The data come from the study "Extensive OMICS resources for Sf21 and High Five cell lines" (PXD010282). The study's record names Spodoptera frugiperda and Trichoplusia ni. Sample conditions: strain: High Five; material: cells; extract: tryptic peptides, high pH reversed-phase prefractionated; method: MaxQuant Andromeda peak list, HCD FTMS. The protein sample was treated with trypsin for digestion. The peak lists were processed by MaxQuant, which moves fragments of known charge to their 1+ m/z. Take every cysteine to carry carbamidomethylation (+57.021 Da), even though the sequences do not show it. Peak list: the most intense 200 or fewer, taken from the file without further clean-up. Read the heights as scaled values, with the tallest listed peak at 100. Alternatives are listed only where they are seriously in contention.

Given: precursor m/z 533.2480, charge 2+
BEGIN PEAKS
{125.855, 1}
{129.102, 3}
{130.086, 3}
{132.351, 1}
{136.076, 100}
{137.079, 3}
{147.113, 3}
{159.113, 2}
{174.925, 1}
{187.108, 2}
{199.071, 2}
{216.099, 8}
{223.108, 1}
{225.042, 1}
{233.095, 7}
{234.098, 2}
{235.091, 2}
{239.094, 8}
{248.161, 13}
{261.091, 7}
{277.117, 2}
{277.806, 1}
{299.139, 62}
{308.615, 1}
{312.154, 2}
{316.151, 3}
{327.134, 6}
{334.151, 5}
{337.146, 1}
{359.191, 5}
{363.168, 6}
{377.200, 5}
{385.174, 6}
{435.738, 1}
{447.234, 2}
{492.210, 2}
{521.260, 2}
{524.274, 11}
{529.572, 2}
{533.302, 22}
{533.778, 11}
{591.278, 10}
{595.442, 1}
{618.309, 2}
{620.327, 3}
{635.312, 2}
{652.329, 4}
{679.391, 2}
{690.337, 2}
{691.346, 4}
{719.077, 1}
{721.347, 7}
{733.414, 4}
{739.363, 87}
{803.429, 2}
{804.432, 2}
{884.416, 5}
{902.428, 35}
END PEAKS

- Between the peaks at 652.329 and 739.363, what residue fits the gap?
  Subtraction gives 87.034, which matches the residue mass of serine (S) (87.032).

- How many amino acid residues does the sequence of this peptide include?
  8 residues in total.

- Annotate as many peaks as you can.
  147.11 = y1 +K, 248.16 = y2 +T, 377.20 = y3 +E, 524.27 = y4 +F, 652.33 = y5 +Q, 739.36 = y6 +S, 902.43 = y7 +Y, 327.13 = b2 +YY, 129.10 = y1-H2O, 130.09 = y1-NH3, 359.19 = y3-H2O, 635.31 = y5-NH3, 721.35 = y6-H2O, 884.42 = y7-H2O, 299.14 = a2, 216.10 = internal SQ, 277.12 = internal FE, 363.17 = internal SQF, 492.21 = internal SQFE, 136.08 = imm Y, 137.08 = imm Y 13C

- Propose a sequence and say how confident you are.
  YYSQFETK 0.99

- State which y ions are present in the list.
  y1, y2, y3, y4, y5, y6 and y7.

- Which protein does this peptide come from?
  Eukaryotic translation initiation factor 3 subunit B (LOC113494682, A0A7E5VL21, Trichoplusia ni), residues 612 to 619.